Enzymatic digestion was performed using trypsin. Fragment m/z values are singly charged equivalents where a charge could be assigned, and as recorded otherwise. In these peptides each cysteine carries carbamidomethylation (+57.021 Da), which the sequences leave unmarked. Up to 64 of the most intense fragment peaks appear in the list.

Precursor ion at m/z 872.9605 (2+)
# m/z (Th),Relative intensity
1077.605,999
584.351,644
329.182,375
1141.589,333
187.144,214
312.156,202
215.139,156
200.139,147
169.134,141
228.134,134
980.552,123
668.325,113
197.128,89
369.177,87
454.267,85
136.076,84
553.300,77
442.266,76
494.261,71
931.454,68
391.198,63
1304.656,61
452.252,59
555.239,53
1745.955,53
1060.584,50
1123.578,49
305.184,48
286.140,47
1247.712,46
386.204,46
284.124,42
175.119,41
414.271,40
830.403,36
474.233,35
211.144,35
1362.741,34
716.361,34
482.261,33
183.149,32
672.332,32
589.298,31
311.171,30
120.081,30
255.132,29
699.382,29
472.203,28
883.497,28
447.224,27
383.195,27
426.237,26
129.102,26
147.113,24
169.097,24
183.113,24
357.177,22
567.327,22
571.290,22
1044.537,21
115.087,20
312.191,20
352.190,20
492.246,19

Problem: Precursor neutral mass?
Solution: The calculation (m/z − 1.00728) × 2 returns 1743.906 Da.

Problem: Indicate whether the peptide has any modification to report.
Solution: The answer is no.

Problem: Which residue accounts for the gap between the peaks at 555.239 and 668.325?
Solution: Difference 113.086, in line with leucine or isoleucine (L/I) (residue mass 113.084).

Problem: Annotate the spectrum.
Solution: y1 (175.119) | b3 (284.124) | internal DGL (286.140) | internal DPV (312.156) | internal PVDG (369.177) | b4 (383.195) | y9-NH3++ (482.261) | internal PPALD (494.261) | b6 (555.239) | y5-NH3 (567.327) | y5 (584.351) | b7 (668.325) | y6 (699.382) | y8 (883.497) | y9 (980.552) | y10-NH3 (1060.584) | y10 (1077.605) | y12 (1247.712) | y13 (1362.741)

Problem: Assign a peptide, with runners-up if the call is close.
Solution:
1) ADPVDGLPPALDPLQAR - 90%

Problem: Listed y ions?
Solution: y1, y5, y6, y8, y9, y10, y12 and y13.

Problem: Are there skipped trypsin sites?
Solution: None.